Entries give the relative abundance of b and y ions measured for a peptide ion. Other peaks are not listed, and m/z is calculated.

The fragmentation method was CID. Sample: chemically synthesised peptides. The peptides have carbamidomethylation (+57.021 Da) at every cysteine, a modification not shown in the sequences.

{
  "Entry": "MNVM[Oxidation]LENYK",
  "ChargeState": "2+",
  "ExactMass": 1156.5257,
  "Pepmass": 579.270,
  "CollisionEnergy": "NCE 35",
  "mz": [246.091, 277.134, 310.176, 345.159, 407.194, 424.219, 456.728, 492.194, 513.750, 553.262, 605.279, 666.346, 734.321, 813.381, 848.364, 912.450, 1011.427, 1026.492],
  "intensity": [40, 1, 17, 25, 7, 33, 35, 25, 20, 52, 17, 65, 24, 94, 19, 100, 13, 27],
  "ion": ["b2", "y4²⁺", "y2", "b3", "y6²⁺", "y3", "y7²⁺", "b4", "y8²⁺", "y4", "b5", "y5", "b6", "y6", "b7", "y7", "b8", "y8"]
}

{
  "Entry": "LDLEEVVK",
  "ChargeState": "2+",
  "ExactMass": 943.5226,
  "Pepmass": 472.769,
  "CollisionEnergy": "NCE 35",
  "mz": [147.113, 229.118, 246.181, 302.171, 342.202, 345.250, 358.713, 416.227, 471.245, 474.292, 600.288, 603.335, 699.356, 716.419, 798.424, 831.446],
  "intensity": [3, 32, 4, 1, 6, 3, 6, 1, 1, 1, 1, 27, 3, 100, 7, 22],
  "ion": ["y1", "b2", "y2", "y5²⁺", "b3", "y3", "y6²⁺", "y7²⁺", "b4", "y4", "b5", "y5", "b6", "y6", "b7", "y7"]
}

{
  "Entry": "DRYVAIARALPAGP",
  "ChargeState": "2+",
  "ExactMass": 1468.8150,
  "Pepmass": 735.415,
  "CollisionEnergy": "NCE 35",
  "mz": [244.129, 272.135, 341.182, 341.206, 395.216, 433.266, 435.199, 454.266, 468.785, 473.267, 508.785, 518.319, 525.303, 534.267, 565.327, 605.304, 613.854, 649.372, 677.883, 677.901, 681.404, 718.388, 752.441, 789.425, 865.525, 936.562, 945.526, 1016.564, 1035.631, 1129.648, 1198.694, 1226.700, 1297.738, 1354.759, 1354.795],
  "intensity": [1, 2, 4, 4, 1, 1, 1, 1, 1, 2, 1, 1, 1, 1, 2, 1, 1, 1, 100, 100, 1, 2, 2, 1, 3, 5, 1, 1, 3, 1, 8, 1, 1, 1, 1],
  "ion": ["y3", "b2", "y4", "y7²⁺", "b7²⁺", "y9²⁺", "b3", "y5", "y10²⁺", "b8²⁺", "b9²⁺", "y11²⁺", "y6", "b4", "b10²⁺", "b5", "b11²⁺", "b12²⁺", "b13²⁺", "y13²⁺", "y7", "b6", "y8", "b7", "y9", "y10", "b8", "b9", "y11", "b10", "y12", "b11", "b12", "b13", "y13"]
}

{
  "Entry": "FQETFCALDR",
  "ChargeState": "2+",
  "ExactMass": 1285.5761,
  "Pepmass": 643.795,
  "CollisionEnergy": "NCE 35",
  "mz": [276.134, 290.146, 391.187, 403.230, 405.177, 441.711, 474.267, 506.225, 506.232, 570.261, 634.298, 653.293, 781.366, 813.324, 882.414, 884.361, 997.445, 1011.456, 1112.472, 1139.515],
  "intensity": [28, 9, 1, 5, 14, 1, 9, 8, 8, 5, 100, 3, 20, 1, 36, 3, 7, 93, 2, 9],
  "ion": ["b2", "y2", "y6²⁺", "y3", "b3", "y7²⁺", "y4", "b4", "y8²⁺", "y9²⁺", "y5", "b5", "y6", "b6", "y7", "b7", "b8", "y8", "b9", "y9"]
}

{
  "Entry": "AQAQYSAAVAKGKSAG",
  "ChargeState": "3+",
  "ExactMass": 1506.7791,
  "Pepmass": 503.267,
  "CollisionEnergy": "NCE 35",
  "mz": [147.076, 200.103, 210.116, 234.108, 271.140, 274.164, 309.682, 359.216, 362.203, 394.735, 399.199, 419.225, 430.253, 473.769, 545.288, 547.320, 555.301, 562.262, 573.799, 618.357, 619.330, 637.846, 649.294, 654.849, 681.362, 716.881, 717.425, 718.878, 720.331, 788.462, 791.368, 859.500, 890.437, 946.532, 961.474, 1109.595, 1146.590],
  "intensity": [1, 7, 1, 1, 2, 1, 1, 1, 1, 1, 1, 1, 1, 5, 1, 1, 7, 1, 1, 1, 9, 1, 1, 100, 1, 1, 1, 1, 1, 1, 1, 1, 1, 1, 1, 1, 1],
  "ion": ["y2", "b2", "y5²⁺", "y3", "b3", "y6²⁺", "y7²⁺", "y8²⁺", "y4", "y9²⁺", "b4", "y5", "y10²⁺", "y11²⁺", "b11²⁺", "y6", "y12²⁺", "b5", "b12²⁺", "y7", "y13²⁺", "b13²⁺", "b6", "y14²⁺", "b14²⁺", "b15²⁺", "y8", "y15²⁺", "b7", "y9", "b8", "y10", "b9", "y11", "b10", "y12", "b12"]
}

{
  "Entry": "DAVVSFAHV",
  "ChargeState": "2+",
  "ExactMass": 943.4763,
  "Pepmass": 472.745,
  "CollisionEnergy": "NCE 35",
  "mz": [187.071, 237.129, 255.145, 286.140, 326.182, 330.179, 379.713, 385.208, 414.206, 472.240, 473.251, 560.283, 619.309, 659.351, 690.346, 758.420, 827.405, 829.457],
  "intensity": [21, 1, 6, 55, 6, 1, 17, 33, 25, 1, 1, 49, 3, 100, 2, 19, 8, 1],
  "ion": ["b2", "y4²⁺", "y2", "b3", "y3", "y6²⁺", "y7²⁺", "b4", "b8²⁺", "b5", "y4", "y5", "b6", "y6", "b7", "y7", "b8", "y8"]
}

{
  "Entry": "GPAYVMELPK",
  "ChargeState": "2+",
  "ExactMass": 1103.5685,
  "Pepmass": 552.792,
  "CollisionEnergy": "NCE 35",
  "mz": [155.081, 226.119, 244.166, 309.170, 357.250, 389.182, 440.236, 486.292, 488.250, 524.281, 617.333, 619.291, 716.401, 748.333, 861.417, 879.464, 950.502, 958.470],
  "intensity": [1, 19, 44, 1, 25, 31, 2, 21, 48, 47, 83, 20, 100, 26, 71, 44, 19, 13],
  "ion": ["b2", "b3", "y2", "y5²⁺", "y3", "b4", "y7²⁺", "y4", "b5", "y9²⁺", "y5", "b6", "y6", "b7", "b8", "y7", "y8", "b9"]
}